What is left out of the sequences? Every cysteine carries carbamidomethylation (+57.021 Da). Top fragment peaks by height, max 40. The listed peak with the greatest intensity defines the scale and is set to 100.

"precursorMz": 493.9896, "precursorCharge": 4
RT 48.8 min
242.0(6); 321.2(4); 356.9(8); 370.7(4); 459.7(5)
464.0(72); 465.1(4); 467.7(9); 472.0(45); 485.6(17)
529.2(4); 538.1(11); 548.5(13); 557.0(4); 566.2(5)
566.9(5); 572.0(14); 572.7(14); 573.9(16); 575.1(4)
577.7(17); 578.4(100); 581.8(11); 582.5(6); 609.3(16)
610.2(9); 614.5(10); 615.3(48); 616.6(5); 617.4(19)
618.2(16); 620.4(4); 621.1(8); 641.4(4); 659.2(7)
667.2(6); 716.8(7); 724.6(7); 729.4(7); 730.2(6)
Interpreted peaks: 321.2 is b5^2, 356.9 is b6^2, 485.6 is b12^3, 557.0 is b9^2, 566.9 is y9^2, 641.4 is b5, 724.6 is y12^2
Proposed sequence: QQLRDAEE(me)QM(ox)HGMKNK
Probability correct: 30%
Other contenders: QQLRDAEE(me)QMHGM(ox)KNK (25%); QQLRDAEEQM(ox)HGMK(me)NK (10%); QQLRDAE(me)EQM(ox)HGMKNK (10%)

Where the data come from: Sample organism: Homo sapiens. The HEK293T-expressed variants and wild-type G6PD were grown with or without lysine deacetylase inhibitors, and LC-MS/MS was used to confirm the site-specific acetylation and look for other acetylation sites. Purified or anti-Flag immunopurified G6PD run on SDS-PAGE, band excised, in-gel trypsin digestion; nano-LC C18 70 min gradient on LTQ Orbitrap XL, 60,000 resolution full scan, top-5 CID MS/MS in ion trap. Conditions of this sample: genotype: G6PD site-specific acetyl-lysine K497; extract: in-gel trypsin digest of G6PD band. Digestion: trypsin. Spectra were acquired by CID fragmentation. Low-resolution MS/MS; allow 0.5 m/z on fragment masses.